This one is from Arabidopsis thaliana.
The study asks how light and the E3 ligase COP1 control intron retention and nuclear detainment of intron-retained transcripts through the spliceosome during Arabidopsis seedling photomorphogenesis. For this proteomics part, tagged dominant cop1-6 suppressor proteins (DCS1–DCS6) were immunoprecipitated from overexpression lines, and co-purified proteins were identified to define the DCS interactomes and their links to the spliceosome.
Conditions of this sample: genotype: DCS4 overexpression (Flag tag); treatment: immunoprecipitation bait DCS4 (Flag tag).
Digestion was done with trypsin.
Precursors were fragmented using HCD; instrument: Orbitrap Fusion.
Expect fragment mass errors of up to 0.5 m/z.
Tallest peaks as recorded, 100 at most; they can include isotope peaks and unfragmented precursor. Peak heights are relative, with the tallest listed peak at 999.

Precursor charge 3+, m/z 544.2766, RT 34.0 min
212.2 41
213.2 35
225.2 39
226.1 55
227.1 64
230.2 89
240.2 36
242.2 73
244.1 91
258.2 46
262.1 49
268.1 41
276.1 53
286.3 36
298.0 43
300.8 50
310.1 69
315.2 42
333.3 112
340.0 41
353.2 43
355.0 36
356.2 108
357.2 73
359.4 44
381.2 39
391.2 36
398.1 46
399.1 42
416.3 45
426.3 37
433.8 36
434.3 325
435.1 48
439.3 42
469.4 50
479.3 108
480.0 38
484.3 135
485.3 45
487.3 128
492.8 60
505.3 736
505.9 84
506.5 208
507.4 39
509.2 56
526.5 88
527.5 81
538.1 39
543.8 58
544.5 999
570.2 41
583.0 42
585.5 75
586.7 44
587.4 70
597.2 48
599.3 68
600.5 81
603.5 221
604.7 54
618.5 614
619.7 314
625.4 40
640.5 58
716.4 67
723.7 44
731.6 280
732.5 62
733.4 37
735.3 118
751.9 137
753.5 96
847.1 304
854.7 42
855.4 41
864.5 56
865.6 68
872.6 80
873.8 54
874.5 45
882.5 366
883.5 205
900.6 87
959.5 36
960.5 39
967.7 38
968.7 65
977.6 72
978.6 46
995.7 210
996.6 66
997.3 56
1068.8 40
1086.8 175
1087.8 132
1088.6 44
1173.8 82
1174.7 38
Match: EGETKPEEIIATGEK - high
Chemical formula: C69H115N17O28
Matched intensity: 40%
Source protein: Plasma membrane-associated cation-binding protein 2 (PCAP2, Q9LU05)
Organism: Arabidopsis thaliana
Precursor neutral mass: 1629.808 Da
Order not fixed by the main ion series: G2-K5, P6-E8, E14-K15
Peak annotations:
276.1 → y2
333.3 → y3
434.3 → y4
505.3 → y5
618.5 → y6
310.1 → y6(2+)
731.6 → y7
1086.8 → y10
751.9 → y14(2+)
900.6 → b8
258.2 → y2-H2O
416.3 → y4-H2O
487.3 → y5-H2O
600.5 → y6-H2O
625.4 → b6-NH3
753.5 → b7-H2O
882.5 → b8-H2O
619.7 → y6 isotope
732.5 → y7 isotope
883.5 → b8-H2O isotope
1087.8 → y10 isotope